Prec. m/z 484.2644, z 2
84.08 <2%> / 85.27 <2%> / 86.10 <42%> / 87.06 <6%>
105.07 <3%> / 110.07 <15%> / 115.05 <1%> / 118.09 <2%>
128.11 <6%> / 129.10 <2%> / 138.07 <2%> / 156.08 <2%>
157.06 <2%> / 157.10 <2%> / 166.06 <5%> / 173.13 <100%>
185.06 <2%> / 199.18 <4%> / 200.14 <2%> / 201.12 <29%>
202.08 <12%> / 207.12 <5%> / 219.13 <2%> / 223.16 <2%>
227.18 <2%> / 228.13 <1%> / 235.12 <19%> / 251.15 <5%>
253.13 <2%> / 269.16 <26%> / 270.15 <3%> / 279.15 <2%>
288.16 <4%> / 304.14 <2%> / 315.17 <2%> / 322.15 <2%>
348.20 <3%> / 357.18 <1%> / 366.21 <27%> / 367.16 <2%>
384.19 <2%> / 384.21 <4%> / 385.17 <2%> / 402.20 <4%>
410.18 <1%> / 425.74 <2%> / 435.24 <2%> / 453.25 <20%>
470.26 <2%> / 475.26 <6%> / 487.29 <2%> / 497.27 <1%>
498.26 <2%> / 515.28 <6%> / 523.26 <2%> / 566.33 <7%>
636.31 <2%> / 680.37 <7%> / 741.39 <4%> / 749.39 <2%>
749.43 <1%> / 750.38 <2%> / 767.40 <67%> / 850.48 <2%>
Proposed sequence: SISNISPHL
Probability correct: 0.99
Formula: C42H70N12O14; Theoretical neutral mass: 966.5134 Da; Matched intensity: 87%; Bonds covered: 6 of 8; From protein: Msx2-interacting protein (SPEN, Q96T58); Protein positions: 3649-3657; Observed mass: 966.514 Da; Order taken from the database: S1-I2, H8-L9
Annotated peaks:
86.10 → imm. L/I
87.06 → imm. N
110.07 → imm. H
173.13 → a2
200.14 → internal NI-CO
201.12 → b2
202.08 → internal SN
207.12 → internal PH-CO
228.13 → internal NI
235.12 → internal PH
251.15 → y2-H2O
269.16 → y2
270.15 → b3-H2O
288.16 → b3
304.14 → internal SPH-H2O
315.17 → internal ISN
322.15 → internal SPH
348.20 → y3-H2O
366.21 → y3
384.19 → b4-H2O
384.21 → y7^2+
385.17 → b4-NH3
402.20 → b4
435.24 → y4-H2O
453.25 → y4
475.26 → p-H2O^2+
487.29 → a5
497.27 → b5-H2O
498.26 → b5-NH3
515.28 → b5
566.33 → y5
680.37 → y6
749.39 → y7-H2O
750.38 → y7-NH3
767.40 → y7

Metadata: Taxon: Homo sapiens. Conditions of this sample: run type: fraction series; strain: SK-N-MC expressing HLA-A*02:01; material: cells; health: Ewing sarcoma; treatment: interferon gamma; dose: 100 IU/mL; time: 24 h; extract: HLA class I peptides (bb7.2 immunoprecipitation); fraction: 8. The spectra come from peptides that were not subjected to protease digestion. MS instrument: Orbitrap Fusion | fragmentation: HCD.